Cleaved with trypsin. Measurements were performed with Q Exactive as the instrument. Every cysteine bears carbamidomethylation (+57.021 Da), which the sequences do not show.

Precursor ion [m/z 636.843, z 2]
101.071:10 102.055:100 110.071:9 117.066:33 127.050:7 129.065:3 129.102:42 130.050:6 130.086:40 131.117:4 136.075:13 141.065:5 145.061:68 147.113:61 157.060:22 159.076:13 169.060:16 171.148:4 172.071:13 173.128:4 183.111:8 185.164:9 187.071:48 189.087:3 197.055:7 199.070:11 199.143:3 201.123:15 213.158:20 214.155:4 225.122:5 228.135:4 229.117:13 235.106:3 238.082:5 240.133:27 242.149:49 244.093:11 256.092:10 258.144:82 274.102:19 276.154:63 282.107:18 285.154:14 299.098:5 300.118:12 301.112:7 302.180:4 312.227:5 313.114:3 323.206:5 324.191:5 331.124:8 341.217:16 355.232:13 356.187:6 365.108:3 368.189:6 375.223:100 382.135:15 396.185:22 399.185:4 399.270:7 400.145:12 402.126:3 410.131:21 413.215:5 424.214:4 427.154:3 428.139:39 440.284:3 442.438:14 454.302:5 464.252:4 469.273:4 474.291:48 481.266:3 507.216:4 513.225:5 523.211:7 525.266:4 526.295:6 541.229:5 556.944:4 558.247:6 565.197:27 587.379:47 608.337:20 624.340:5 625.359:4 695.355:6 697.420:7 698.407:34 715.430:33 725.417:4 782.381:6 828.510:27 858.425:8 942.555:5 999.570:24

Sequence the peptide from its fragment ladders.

The precursor is at m/z 636.843, its charge is 2+, and its neutral mass is 1271.671 Da.

Here is the y series, read from the C-terminus and starting from water plus a proton (19.018):
y1 147.113: +128.095 = K
y2 276.154: +129.041 = E
y3 375.223: +99.069 = V
y4 474.291: +99.068 = V
y5 587.379: +113.088 = L/I
y6 715.430: +128.051 = Q
y7 828.510: +113.080 = L/I
y8 942.555: +114.045 = N
y9 999.570: +57.015 = G
Subtracting the last y ion from MH+: 273.11 = possibly C(+57.02) + L/I, or S + W

b series | from N-terminus | start H+ (1.007):
b2 145.061: +144.054 = possibly G + S
b3 274.102: +129.041 = E
b4 331.124: +57.022 = G
b6 558.247: +227.123 = possibly A + R, or L/I + N, or Q + V

What the steps support is [gap 144.054]EGNLQLVVEK; they leave the rest open. Read L as L or I.

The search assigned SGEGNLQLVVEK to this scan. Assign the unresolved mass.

The gap of 144.054 is SG, calculated 144.053.
Whole peptide: calculated 1271.672 Da, measured 1271.671.

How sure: 0.99
Labelled peaks:
immonium Q 101.071
immonium E 102.055
a2 117.066
b2-H2O 127.050
y1-H2O 129.102
y1-NH3 130.086
b2 145.061
y1 147.113
int GE-CO 159.076
int GE-H2O 169.060
int VV-CO 171.148
int GN 172.071
int LV-CO 185.164
int GE 187.071
int VV 199.143
int VE-CO 201.123
int LV 213.158
int LQ-CO 214.155
int NL 228.135
int VE 229.117
int LQ 242.149
int GEG 244.093
b3-H2O 256.092
y2-H2O 258.144
b3 274.102
y2 276.154
int GNL 285.154
int EGN 301.112
int LVV 312.227
b4-H2O 313.114
b4 331.124
int QLV 341.217
int LQL 355.232
y3 375.223
int GNLQ 413.215
b5-H2O 427.154
b5-NH3 428.139
int QLVV 440.284
int LQLV 454.302
int NLQL 469.273
y4 474.291
b6-NH3 541.229
b6 558.247
y5 587.379
y6-H2O 697.420
y6-NH3 698.407
y6 715.430
y7 828.510
y8 942.555
y9 999.570